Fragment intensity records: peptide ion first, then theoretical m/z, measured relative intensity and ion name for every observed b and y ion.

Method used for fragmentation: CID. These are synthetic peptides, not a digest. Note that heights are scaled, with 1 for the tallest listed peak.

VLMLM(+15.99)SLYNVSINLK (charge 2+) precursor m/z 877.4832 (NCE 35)
260.20 <0.03> [y2]
344.20 <0.05> [b3]
374.24 <0.31> [y3]
457.28 <0.03> [b4]
487.32 <0.20> [y4]
532.31 <0.02> [y9 2+]
574.36 <0.91> [y5]
604.32 <0.15> [b5]
649.34 <0.03> [y11 2+]
673.42 <0.30> [y6]
691.35 <0.11> [b6]
705.89 <0.17> [y12 2+]
771.41 <0.29> [y13 2+]
787.47 <0.58> [y7]
804.44 <0.36> [b7]
827.95 <0.04> [y14 2+]
950.53 <1.00> [y8]
967.50 <0.23> [b8]
1063.61 <0.23> [y9]
1081.54 <0.12> [b9]
1150.65 <0.58> [y10]
1180.61 <0.67> [b10]
1267.64 <0.15> [b11]
1297.68 <0.40> [y11]
1380.73 <0.11> [b12]
1410.77 <0.14> [y12]
1494.77 <0.09> [b13]
1541.81 <0.05> [y13]
1607.85 <0.10> [b14]

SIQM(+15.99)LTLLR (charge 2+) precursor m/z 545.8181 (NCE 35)
175.12 <0.06> [y1]
201.12 <0.06> [b2]
251.67 <0.01> [y4 2+]
288.20 <0.16> [y2]
308.21 <0.01> [y5 2+]
329.18 <0.05> [b3]
401.29 <0.24> [y3]
445.76 <1.00> [y7 2+]
476.22 <0.07> [b4]
502.30 <0.27> [y8 2+]
502.33 <0.27> [y4]
589.30 <0.12> [b5]
615.42 <0.12> [y5]
690.35 <0.10> [b6]
762.45 <0.22> [y6]
803.43 <0.06> [b7]
890.51 <0.28> [y7]
916.52 <0.11> [b8]
1003.60 <0.01> [y8]

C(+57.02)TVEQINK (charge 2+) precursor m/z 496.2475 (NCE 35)
147.11 <0.03> [y1]
261.16 <0.24> [y2]
262.09 <0.28> [b2]
316.17 <0.02> [y5 2+]
361.15 <0.14> [b3]
365.71 <0.04> [y6 2+]
374.24 <0.16> [y3]
416.23 <0.01> [y7 2+]
490.20 <0.05> [b4]
502.30 <0.08> [y4]
618.26 <0.12> [b5]
631.34 <0.68> [y5]
730.41 <1.00> [y6]
731.34 <0.55> [b6]
831.46 <0.06> [y7]
845.38 <0.10> [b7]

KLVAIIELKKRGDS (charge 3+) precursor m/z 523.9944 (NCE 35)
171.13 <0.01> [b3 2+]
221.08 <0.01> [y2]
242.19 <0.03> [b2]
263.19 <0.01> [b5 2+]
278.10 <0.01> [y3]
281.65 <0.01> [y5 2+]
341.25 <0.02> [b3]
345.70 <0.02> [y6 2+]
384.25 <0.01> [b7 2+]
402.24 <0.34> [y7 2+]
412.29 <0.01> [b4]
434.20 <0.03> [y4]
466.76 <0.04> [y8 2+]
504.84 <0.13> [b9 2+]
562.29 <0.13> [y5]
579.85 <0.06> [y10 2+]
615.36 <0.24> [y11 2+]
638.46 <0.02> [b6]
646.94 <0.02> [b11 2+]
664.90 <1.00> [y12 2+]
675.45 <0.01> [b12 2+]
690.39 <0.09> [y6]
721.44 <0.95> [y13 2+]
767.50 <0.07> [b7]
803.47 <0.03> [y7]
880.59 <0.03> [b8]
932.52 <0.04> [y8]
1008.68 <0.01> [b9]
1045.60 <0.02> [y9]
1158.68 <0.01> [y10]
1229.72 <0.01> [y11]

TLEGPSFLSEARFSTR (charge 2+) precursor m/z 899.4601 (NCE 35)
276.17 <0.01> [y2]
344.18 <0.01> [b3]
363.20 <0.01> [y3]
401.20 <0.01> [b4]
477.24 <0.01> [y8 2+]
498.26 <0.01> [b5]
510.27 <0.05> [y4]
533.79 <0.01> [y9 2+]
585.29 <0.01> [b6]
607.32 <0.02> [y10 2+]
644.83 <0.01> [b12 2+]
666.37 <0.01> [y5]
699.36 <0.05> [y12 2+]
727.87 <1.00> [y13 2+]
732.36 <0.01> [b7]
737.41 <0.10> [y6]
761.88 <0.01> [b14 2+]
792.39 <0.07> [y14 2+]
812.40 <0.01> [b15 2+]
845.44 <0.01> [b8]
866.45 <0.01> [y7]
932.47 <0.01> [b9]
953.48 <0.02> [y8]
1061.52 <0.01> [b10]
1066.56 <0.01> [y9]
1132.55 <0.01> [b11]
1213.63 <0.01> [y10]
1288.65 <0.03> [b12]
1300.66 <0.01> [y11]
1397.72 <0.01> [y12]
1435.72 <0.01> [b13]
1454.74 <0.01> [y13]
1522.75 <0.01> [b14]
1583.78 <0.01> [y14]
1623.80 <0.02> [b15]

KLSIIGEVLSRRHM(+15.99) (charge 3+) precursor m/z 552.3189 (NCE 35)
165.11 <0.01> [b3 2+]
166.05 <0.02> [y1]
230.11 <0.01> [y3 2+]
242.19 <0.03> [b2]
278.20 <0.01> [b5 2+]
303.11 <0.01> [y2]
308.16 <0.01> [y4 2+]
329.22 <0.01> [b3]
371.23 <0.01> [b7 2+]
408.22 <0.01> [y6 2+]
442.30 <0.02> [b4]
457.75 <0.12> [y7 2+]
459.21 <0.02> [y3]
477.31 <0.03> [b9 2+]
520.82 <0.03> [b10 2+]
522.27 <0.02> [y8 2+]
550.79 <0.01> [y9 2+]
555.39 <0.01> [b5]
598.87 <0.02> [b11 2+]
607.33 <0.14> [y10 2+]
612.41 <0.01> [b6]
615.31 <0.01> [y4]
663.87 <0.12> [y11 2+]
676.92 <0.04> [b12 2+]
702.35 <0.01> [y5]
707.39 <0.64> [y12 2+]
741.45 <0.02> [b7]
745.45 <0.14> [b13 2+]
763.93 <1.00> [y13 2+]
815.43 <0.01> [y6]
840.52 <0.01> [b8]
914.50 <0.01> [y7]
953.60 <0.01> [b9]
1043.54 <0.01> [y8]
1100.56 <0.01> [y9]

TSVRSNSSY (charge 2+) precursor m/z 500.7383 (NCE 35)
182.08 <1.00> [y1]
189.09 <0.03> [b2]
266.15 <0.01> [b5 2+]
269.11 <0.57> [y2]
288.16 <0.01> [b3]
356.15 <0.21> [y3]
357.16 <0.03> [y6 2+]
410.20 <0.46> [b8 2+]
444.26 <0.17> [b4]
450.21 <0.06> [y8 2+]
470.19 <0.11> [y4]
531.29 <0.04> [b5]
557.22 <0.03> [y5]
645.33 <0.08> [b6]
713.32 <0.06> [y6]
732.36 <0.20> [b7]
812.39 <0.09> [y7]
819.40 <0.37> [b8]
899.42 <0.01> [y8]

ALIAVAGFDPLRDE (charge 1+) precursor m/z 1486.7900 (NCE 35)
419.19 <0.01> [y3]
468.32 <0.01> [b5]
532.27 <0.01> [y4]
539.36 <0.01> [b6]
596.38 <0.01> [b7]
629.33 <1.00> [y5]
743.45 <0.01> [b8]
744.35 <0.01> [y6]
858.47 <0.01> [b9]
891.42 <0.01> [y7]
948.44 <0.02> [y8]
955.52 <0.01> [b10]
1019.48 <0.01> [y9]
1068.61 <0.01> [b11]
1118.55 <0.01> [y10]
1189.58 <0.02> [y11]
1224.71 <0.08> [b12]
1302.67 <0.01> [y12]
1339.74 <0.29> [b13]
1415.75 <0.01> [y13]

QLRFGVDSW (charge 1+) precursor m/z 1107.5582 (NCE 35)
398.25 <0.02> [b3]
407.16 <0.01> [y3]
506.22 <0.01> [y4]
545.32 <0.01> [b4]
563.25 <0.01> [y5]
602.34 <0.01> [b5]
701.41 <0.03> [b6]
710.31 <0.01> [y6]
816.44 <1.00> [b7]
866.42 <0.03> [y7]
903.47 <0.06> [b8]
979.50 <0.01> [y8]

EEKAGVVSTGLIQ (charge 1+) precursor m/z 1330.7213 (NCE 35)
387.19 <0.01> [b3]
430.27 <0.01> [y4]
458.22 <0.02> [b4]
515.25 <0.01> [b5]
531.31 <0.01> [y5]
614.31 <0.06> [b6]
618.35 <0.03> [y6]
713.38 <0.16> [b7]
717.41 <0.06> [y7]
800.41 <0.08> [b8]
816.48 <0.02> [y8]
873.50 <0.06> [y9]
901.46 <0.07> [b9]
944.54 <0.03> [y10]
958.48 <0.05> [b10]
1071.57 <0.30> [b11]
1072.64 <0.14> [y11]
1184.65 <1.00> [b12]
1201.68 <0.13> [y12]

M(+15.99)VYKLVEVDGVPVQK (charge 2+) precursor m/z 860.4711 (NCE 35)
247.11 <0.02> [b2]
275.17 <0.04> [y2]
374.24 <0.02> [y3]
410.17 <0.13> [b3]
421.24 <0.01> [y8 2+]
440.24 <0.01> [b7 2+]
471.29 <1.00> [y4]
535.30 <0.01> [y10 2+]
538.27 <0.05> [b4]
547.28 <0.01> [b9 2+]
570.36 <0.05> [y5]
575.79 <0.02> [b10 2+]
625.33 <0.01> [b11 2+]
627.38 <0.49> [y6]
651.35 <0.12> [b5]
655.89 <0.05> [y12 2+]
673.85 <0.01> [b12 2+]
723.39 <0.01> [b13 2+]
737.42 <0.11> [y13 2+]
742.41 <0.27> [y7]
750.42 <0.20> [b6]
787.42 <0.02> [b14 2+]
841.48 <0.27> [y8]
879.46 <0.09> [b7]
970.52 <0.42> [y9]
978.53 <0.15> [b8]
1069.59 <0.43> [y10]
1093.56 <0.40> [b9]
1150.58 <0.06> [b10]
1182.67 <0.34> [y11]
1249.65 <0.67> [b11]
1310.77 <0.09> [y12]
1346.70 <0.01> [b12]
1445.77 <0.06> [b13]
1473.83 <0.06> [y13]
1572.90 <0.01> [y14]
1573.83 <0.03> [b14]

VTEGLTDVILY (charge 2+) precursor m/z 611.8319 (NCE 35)
182.08 <0.18> [y1]
201.12 <0.01> [b2]
295.17 <0.45> [y2]
330.17 <0.01> [b3]
387.19 <0.01> [b4]
408.25 <0.14> [y3]
500.27 <0.35> [b5]
507.32 <0.12> [y4]
601.32 <0.12> [b6]
622.34 <0.06> [y5]
716.35 <0.10> [b7]
723.39 <0.48> [y6]
815.41 <0.25> [b8]
836.48 <0.01> [y7]
893.50 <0.02> [y8]
928.50 <0.79> [b9]
1022.54 <0.01> [y9]
1041.58 <1.00> [b10]
1123.59 <0.01> [y10]

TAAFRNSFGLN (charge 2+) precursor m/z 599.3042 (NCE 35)
173.09 <0.05> [b2]
244.13 <0.10> [b3]
246.14 <0.10> [y2]
274.15 <0.02> [b5 2+]
303.17 <0.17> [y3]
331.17 <0.01> [b6 2+]
391.20 <0.10> [b4]
404.21 <0.03> [y7 2+]
448.22 <0.05> [b8 2+]
450.23 <0.32> [y4]
476.74 <0.22> [b9 2+]
477.74 <0.12> [y8 2+]
513.26 <1.00> [y9 2+]
533.28 <0.97> [b10 2+]
537.27 <0.57> [y5]
547.30 <0.54> [b5]
651.31 <0.18> [y6]
661.34 <0.17> [b6]
748.37 <0.36> [b7]
807.41 <0.29> [y7]
895.44 <0.94> [b8]
952.46 <0.35> [b9]
954.48 <0.30> [y8]
1025.52 <0.32> [y9]
1065.55 <0.79> [b10]
1096.55 <0.01> [y10]

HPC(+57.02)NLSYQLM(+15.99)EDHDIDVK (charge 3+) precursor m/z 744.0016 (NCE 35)
235.12 <0.08> [b2]
246.18 <0.27> [y2]
255.10 <0.01> [b4 2+]
295.16 <0.01> [y5 2+]
355.16 <0.01> [b6 2+]
361.21 <0.02> [y3]
395.15 <0.01> [b3]
421.21 <0.01> [y7 2+]
436.69 <0.01> [b7 2+]
474.29 <0.05> [y4]
500.72 <0.03> [b8 2+]
509.19 <0.01> [b4]
557.26 <0.03> [b9 2+]
559.25 <0.04> [y9 2+]
589.32 <0.03> [y5]
622.28 <0.04> [b5]
679.82 <0.04> [y11 2+]
695.30 <0.03> [b11 2+]
709.31 <0.07> [b6]
726.38 <0.60> [y6]
752.81 <0.06> [b12 2+]
761.35 <0.01> [y12 2+]
841.41 <0.04> [y7]
861.41 <0.02> [y14 2+]
872.37 <0.04> [b7]
878.86 <0.05> [b14 2+]
918.43 <0.10> [y15 2+]
935.40 <0.06> [b15 2+]
970.45 <0.09> [y8]
992.91 <1.00> [b16 2+]
998.44 <0.35> [y16 2+]
1000.43 <0.04> [b8]
1042.45 <0.15> [b17 2+]
1046.97 <0.24> [y17 2+]
1113.51 <0.03> [b9]
1117.48 <0.03> [y9]
1230.57 <0.02> [y10]
1260.55 <0.01> [b10]
1358.63 <0.01> [y11]
1389.59 <0.01> [b11]
1504.62 <0.01> [b12]
1521.69 <0.01> [y12]
1608.72 <0.01> [y13]